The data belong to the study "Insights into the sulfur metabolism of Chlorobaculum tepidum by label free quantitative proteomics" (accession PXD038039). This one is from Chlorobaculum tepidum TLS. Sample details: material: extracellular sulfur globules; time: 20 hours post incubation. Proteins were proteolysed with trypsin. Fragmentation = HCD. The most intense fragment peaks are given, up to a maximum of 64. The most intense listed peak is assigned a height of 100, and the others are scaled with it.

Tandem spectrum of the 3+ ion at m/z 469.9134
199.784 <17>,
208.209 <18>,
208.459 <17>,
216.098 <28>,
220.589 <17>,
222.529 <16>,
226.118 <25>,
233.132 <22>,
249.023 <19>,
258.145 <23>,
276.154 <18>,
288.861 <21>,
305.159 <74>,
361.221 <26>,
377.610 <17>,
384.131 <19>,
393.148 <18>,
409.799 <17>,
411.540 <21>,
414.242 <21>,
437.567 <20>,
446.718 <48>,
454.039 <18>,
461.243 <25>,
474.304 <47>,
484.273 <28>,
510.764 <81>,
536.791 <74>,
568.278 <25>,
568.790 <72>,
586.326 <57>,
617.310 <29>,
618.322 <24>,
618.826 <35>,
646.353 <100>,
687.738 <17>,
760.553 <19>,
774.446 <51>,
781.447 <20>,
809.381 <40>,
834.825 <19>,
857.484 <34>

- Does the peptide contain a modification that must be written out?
  Yes, oxidation on M6.

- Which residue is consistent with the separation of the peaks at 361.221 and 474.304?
  Between the peaks lies a gap of 113.083, matching leucine or isoleucine (L/I), for which the residue mass is 113.084.

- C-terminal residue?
  Arginine [R].

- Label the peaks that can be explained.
  - 361.221: y3 +SVR
- 474.304: y4 +L
- 646.353: y6 +GD
- 774.446: y7 +K
- 461.243: y8²⁺ +M(+15.99)
- 568.790: y10²⁺ +SQ
- 618.322: y11²⁺ +V
- 617.310: b12²⁺
- 857.484: y8-CH4SO
- 536.791: y10-CH4SO²⁺
- 586.326: y11-CH4SO²⁺
- 258.145: internal-AVS
- 618.826: y11²⁺ iso1

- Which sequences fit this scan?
  TAVSQM(+15.99)KGDLSVR (high, 99%)

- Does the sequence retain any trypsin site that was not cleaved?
  1 skipped, after K7.